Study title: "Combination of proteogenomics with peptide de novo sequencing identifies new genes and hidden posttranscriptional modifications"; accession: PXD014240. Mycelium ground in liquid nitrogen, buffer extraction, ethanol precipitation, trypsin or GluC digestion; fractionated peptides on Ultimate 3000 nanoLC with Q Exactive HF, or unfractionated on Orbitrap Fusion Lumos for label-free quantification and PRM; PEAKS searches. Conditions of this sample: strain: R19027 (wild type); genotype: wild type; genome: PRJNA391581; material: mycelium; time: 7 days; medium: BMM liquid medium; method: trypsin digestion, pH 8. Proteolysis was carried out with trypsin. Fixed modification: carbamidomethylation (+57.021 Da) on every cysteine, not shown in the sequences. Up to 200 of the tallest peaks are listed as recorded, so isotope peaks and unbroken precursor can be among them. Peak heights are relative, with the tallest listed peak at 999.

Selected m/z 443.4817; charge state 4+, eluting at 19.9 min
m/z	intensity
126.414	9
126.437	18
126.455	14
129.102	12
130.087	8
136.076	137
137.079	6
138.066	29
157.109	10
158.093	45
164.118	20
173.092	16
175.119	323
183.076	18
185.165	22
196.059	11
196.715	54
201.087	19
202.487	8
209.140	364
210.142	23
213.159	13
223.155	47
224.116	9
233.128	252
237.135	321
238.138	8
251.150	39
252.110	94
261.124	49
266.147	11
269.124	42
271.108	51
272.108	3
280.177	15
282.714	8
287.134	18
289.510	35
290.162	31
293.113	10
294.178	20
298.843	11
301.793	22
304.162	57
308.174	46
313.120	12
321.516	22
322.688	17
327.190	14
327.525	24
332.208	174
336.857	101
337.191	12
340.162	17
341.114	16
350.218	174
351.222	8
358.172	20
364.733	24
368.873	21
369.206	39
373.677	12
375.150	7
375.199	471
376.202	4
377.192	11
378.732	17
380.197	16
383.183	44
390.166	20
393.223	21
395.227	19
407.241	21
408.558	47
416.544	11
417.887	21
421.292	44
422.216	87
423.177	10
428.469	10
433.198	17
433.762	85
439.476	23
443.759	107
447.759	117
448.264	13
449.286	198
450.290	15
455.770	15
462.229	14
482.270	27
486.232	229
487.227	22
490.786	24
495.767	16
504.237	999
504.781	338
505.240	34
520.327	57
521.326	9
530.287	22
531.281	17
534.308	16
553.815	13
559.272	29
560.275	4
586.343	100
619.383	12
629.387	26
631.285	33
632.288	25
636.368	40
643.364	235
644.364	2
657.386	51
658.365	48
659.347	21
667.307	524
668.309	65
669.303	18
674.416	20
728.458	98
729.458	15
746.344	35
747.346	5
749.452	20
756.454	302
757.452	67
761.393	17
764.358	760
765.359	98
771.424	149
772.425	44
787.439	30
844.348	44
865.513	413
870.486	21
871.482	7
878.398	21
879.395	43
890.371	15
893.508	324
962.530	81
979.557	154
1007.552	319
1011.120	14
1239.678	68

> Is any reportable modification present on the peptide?
No reportable modification.

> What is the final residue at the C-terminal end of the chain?
The residue is arginine (R).

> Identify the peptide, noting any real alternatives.
HVLVHGLHNPYEAER, 0.99

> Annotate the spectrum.
175.119 -> y1, 304.162 -> y2, 375.199 -> y3, 504.237 -> y4, 667.307 -> y5, 764.358 -> y6, 878.398 -> y7, 237.135 -> b2, 350.218 -> b3, 449.286 -> b4, 586.343 -> b5, 643.364 -> b6, 756.454 -> b7, 378.732 -> b7(2+), 893.508 -> b8, 1007.552 -> b9, 368.873 -> b10(3+), 157.109 -> y1-H2O, 158.093 -> y1-NH3, 287.134 -> y2-NH3, 358.172 -> y3-NH3, 486.232 -> y4-H2O, 746.344 -> y6-H2O, 373.677 -> y6-H2O(2+), 332.208 -> b3-H2O, 495.767 -> b9-NH3(2+), 209.140 -> a2, 421.292 -> a4, 728.458 -> a7, 865.513 -> a8, 979.557 -> a9, 173.092 -> internal EA-CO, 183.076 -> internal EA-H2O, 185.165 -> internal VL-CO, 201.087 -> internal EA, 213.159 -> internal VL, 223.155 -> internal LH-CO, 224.116 -> internal HN-CO, 233.128 -> internal PY-CO, 251.150 -> internal LH, 252.110 -> internal HN, 261.124 -> internal PY, 293.113 -> internal YE, 308.174 -> internal HGL, 390.166 -> internal PYE, 407.241 -> internal LVHG, 422.216 -> internal GLHN, 136.076 -> Y immonium, 137.079 -> Y immonium isotope, 210.142 -> a2 isotope, 238.138 -> b2 isotope, 351.222 -> b3 isotope, 376.202 -> y3 isotope, 450.290 -> b4 isotope, 505.240 -> y4 isotope, 644.364 -> b6 isotope, 668.309 -> y5 isotope, 729.458 -> a7 isotope, 747.346 -> y6-H2O isotope, 757.452 -> b7 isotope, 765.359 -> y6 isotope

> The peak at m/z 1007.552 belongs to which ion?
Peak at m/z 1007.552, assigned b9: the first 9 residues (HVLVHGLHN), charge 1+.